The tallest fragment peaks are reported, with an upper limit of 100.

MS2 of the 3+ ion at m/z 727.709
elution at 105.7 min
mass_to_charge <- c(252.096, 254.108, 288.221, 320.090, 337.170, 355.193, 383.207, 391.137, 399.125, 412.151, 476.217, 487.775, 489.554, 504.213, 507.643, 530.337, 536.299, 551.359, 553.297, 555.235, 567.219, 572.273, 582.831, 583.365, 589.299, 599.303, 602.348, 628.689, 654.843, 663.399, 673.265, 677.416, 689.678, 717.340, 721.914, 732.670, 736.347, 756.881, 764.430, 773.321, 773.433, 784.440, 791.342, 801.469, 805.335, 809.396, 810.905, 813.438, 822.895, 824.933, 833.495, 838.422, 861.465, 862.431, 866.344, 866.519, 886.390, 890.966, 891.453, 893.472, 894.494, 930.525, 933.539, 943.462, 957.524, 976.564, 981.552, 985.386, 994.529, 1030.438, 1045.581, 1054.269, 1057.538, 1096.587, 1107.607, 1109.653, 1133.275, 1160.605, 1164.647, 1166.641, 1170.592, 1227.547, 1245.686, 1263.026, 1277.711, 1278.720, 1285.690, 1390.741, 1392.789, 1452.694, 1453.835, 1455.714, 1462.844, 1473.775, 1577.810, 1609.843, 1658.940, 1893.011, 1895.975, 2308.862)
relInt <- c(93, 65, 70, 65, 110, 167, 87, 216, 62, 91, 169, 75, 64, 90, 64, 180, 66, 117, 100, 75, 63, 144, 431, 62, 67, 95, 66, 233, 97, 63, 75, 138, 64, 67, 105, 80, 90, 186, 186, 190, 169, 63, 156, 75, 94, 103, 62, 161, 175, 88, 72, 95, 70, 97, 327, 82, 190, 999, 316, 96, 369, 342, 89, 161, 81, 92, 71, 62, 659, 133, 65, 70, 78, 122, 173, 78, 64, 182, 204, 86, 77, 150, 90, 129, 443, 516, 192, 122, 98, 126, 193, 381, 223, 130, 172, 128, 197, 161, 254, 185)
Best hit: EGTIGDM[Oxidation]AILGITESFQVKR
Confidence: good, 90%
Other contenders: n/a
Elemental formula: C94H157N25O32S
Share of listed intensity explained: 30%
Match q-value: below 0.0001
Organism: Homo sapiens
Measured neutral mass: 2180.105 Da
Order taken from the database: E1-I4, G5-I9, Q17-R20
Peak assignments: 890.966 [y16++], 994.529 [y8], 1278.720 [y11 13C], 1277.711 [y11], 582.831 [y10++], 1164.647 [y10], 773.321 [b8-H2O], 886.390 [b9-H2O], 764.430 [y6], 530.337 [y4], 1107.607 [y9], 677.416 [y5], 893.472 [y7], 555.235 [b6-H2O], 320.090 [int. GDM[Oxidation]]

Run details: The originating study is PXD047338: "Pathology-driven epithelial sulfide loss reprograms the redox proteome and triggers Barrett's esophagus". Sample source (organism): Homo sapiens. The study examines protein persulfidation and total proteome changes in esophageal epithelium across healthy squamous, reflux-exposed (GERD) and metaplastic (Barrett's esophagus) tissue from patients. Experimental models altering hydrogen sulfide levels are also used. Experimental condition: material: esophageal biopsy. Protein digestion was performed with trypsin. For these measurements the instrument was timsTOF Pro 2.